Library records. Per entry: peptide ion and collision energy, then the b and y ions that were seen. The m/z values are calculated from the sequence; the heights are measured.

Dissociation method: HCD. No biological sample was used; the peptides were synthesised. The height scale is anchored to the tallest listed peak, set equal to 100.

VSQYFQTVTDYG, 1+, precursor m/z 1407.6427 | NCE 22
315.166 2 b3
478.230 4 b4
625.298 11 b5
655.293 4 y6
753.357 41 b6
783.352 24 y7
854.404 48 b7
930.420 14 y8
953.473 100 b8
1054.520 25 b9
1093.484 6 y9
1169.547 66 b10
1221.542 7 y10
1332.611 72 b11

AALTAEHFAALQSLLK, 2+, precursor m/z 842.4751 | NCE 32
143.081 21 b2
147.113 74 y1
256.166 47 b3
260.197 82 y2
357.213 36 b4
373.281 26 y3
428.250 19 b5
456.732 4 b9 2+
460.313 52 y4
492.251 12 b10 2+
548.793 13 b11 2+
557.293 22 b6
564.332 50 y10 2+
588.372 33 y5
612.822 11 b12 2+
628.854 12 y11 2+
656.338 32 b13 2+
664.372 27 y12 2+
694.352 57 b7
701.456 33 y6
714.896 56 y13 2+
769.422 2 b15 2+
771.438 34 y14 2+
772.493 45 y7
806.956 12 y15 2+
841.420 63 b8
843.530 89 y8
912.457 48 b9
983.495 89 b10
990.598 100 y9
1096.579 62 b11
1127.657 81 y10
1224.637 24 b12
1256.700 38 y11
1311.669 27 b13
1327.737 32 y12
1424.753 11 b14
1428.785 23 y13
1537.837 9 b15
1541.869 2 y14

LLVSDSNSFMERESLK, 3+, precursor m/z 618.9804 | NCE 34
147.113 75 y1
227.175 81 b2
260.197 25 y2
347.229 14 y3
563.782 6 y9 2+
620.803 9 y10 2+
632.373 14 y5
664.319 46 y11 2+
721.833 30 y12 2+
761.415 23 y6
765.349 98 y13 2+
814.883 100 y14 2+
871.425 23 y15 2+
892.456 27 y7
1039.524 28 y8
1126.556 27 y9
1240.599 10 y10
1327.631 10 y11
1442.658 6 y12

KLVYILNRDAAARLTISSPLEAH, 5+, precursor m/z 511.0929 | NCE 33
156.077 92 y1
227.114 40 y2
242.186 10 b2
283.650 100 y5 2+
327.166 5 y6 2+
341.255 10 b3
356.156 33 y3
469.241 37 y4
504.318 6 b4
533.323 1 b14 3+
558.332 3 b9 2+
566.293 29 y5
567.005 17 b15 3+
593.851 1 b10 2+
604.700 9 b16 3+
617.402 3 b5
629.369 1 b11 2+
633.711 11 b17 3+
645.685 2 y18 3+
662.721 10 b18 3+
683.380 1 y13 2+
808.452 1 y22 3+
850.004 3 b15 2+
906.546 2 b16 2+
950.062 3 b17 2+

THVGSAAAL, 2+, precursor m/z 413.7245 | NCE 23
132.102 62 y1
203.139 34 y2
239.114 4 b2
274.176 1 y3
312.659 12 b7 2+
338.182 5 b3
348.177 8 b8 2+
395.204 2 b4
482.236 3 b5
553.273 17 b6
624.310 100 b7
695.347 97 b8

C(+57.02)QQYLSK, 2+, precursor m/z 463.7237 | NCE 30
147.113 47 y1
234.145 100 y2
289.096 45 b2
347.229 39 y3
383.708 1 y6 2+
417.155 34 b3
510.292 42 y4
580.218 23 b4
638.351 51 y5
693.302 5 b5
766.409 15 y6

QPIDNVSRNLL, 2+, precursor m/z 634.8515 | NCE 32
132.102 19 y1
226.119 4 b2
245.186 9 y2
339.203 10 b3
512.762 4 b9 2+
515.330 15 y4
569.304 39 b10 2+
570.822 7 y10 2+
602.362 100 y5
701.430 44 y6
815.473 73 y7
930.500 95 y8
1043.584 69 y9
1140.637 9 y10

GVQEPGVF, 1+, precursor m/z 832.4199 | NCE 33
157.097 16 b2
166.086 6 y1
265.155 17 y2
285.156 30 b3
322.176 5 y3
414.198 10 b4
419.229 100 y4
511.251 3 b5
548.271 2 y5
568.273 3 b6
667.341 9 b7

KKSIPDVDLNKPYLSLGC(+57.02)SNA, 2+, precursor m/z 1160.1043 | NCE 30
257.197 53 b2
291.130 5 y3
344.229 10 b3
451.161 10 y4
457.313 100 b4
508.182 13 y5
621.266 15 y6
669.393 29 b6
708.298 22 y7
768.461 21 b7
806.459 8 b14 2+
821.382 12 y8
849.975 9 b15 2+
883.488 31 b8
906.517 28 b16 2+
931.951 8 y17 2+
935.028 12 b17 2+
996.572 12 b9
1015.043 18 b18 2+
1058.559 13 b19 2+
1081.498 65 y10
1096.057 14 y20 2+
1110.615 23 b10
1115.580 34 b20 2+
1209.593 12 y11
1238.710 44 b11
1323.636 9 y12
1436.720 9 y13